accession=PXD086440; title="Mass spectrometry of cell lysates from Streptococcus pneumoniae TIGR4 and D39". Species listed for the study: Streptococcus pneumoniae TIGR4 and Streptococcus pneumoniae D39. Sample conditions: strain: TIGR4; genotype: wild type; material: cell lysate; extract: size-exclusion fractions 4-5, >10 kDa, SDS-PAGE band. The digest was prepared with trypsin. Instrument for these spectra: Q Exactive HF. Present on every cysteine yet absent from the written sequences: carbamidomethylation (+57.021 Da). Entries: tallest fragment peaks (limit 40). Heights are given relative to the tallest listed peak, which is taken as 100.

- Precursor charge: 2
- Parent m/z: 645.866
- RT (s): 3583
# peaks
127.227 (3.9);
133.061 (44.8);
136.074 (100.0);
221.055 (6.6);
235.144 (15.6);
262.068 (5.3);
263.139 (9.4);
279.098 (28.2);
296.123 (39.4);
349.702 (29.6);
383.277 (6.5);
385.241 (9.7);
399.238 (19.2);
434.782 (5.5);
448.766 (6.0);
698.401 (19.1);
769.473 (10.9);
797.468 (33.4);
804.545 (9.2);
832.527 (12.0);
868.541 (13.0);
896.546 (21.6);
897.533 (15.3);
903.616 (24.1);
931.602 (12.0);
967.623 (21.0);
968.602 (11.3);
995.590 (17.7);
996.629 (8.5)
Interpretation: ILRPAM(+15.99)VVVYN, 0.99
Modified residues: oxidation on M6 | Chemical formula: C59H99N15O15S | Calculated mass: 1289.7166 Da | Bonds covered: 6 of 10 | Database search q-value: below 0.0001 | Protein match: Protein GrpE (grpE, Q04LY1) | Organism: Streptococcus pneumoniae | Precursor neutral mass: 1289.717 Da
Labelled peaks: 133.061 y1; 296.123 y2; 383.277 b3; 698.401 b6; 349.702 b6²⁺; 797.468 b7; 399.238 b7²⁺; 896.546 b8; 448.766 b8²⁺; 995.590 b9; 279.098 y2-NH3; 931.602 b9-CH4SO; 769.473 a7; 868.541 a8; 235.144 int. VY-CO; 263.139 int. VY; 136.074 imm. Y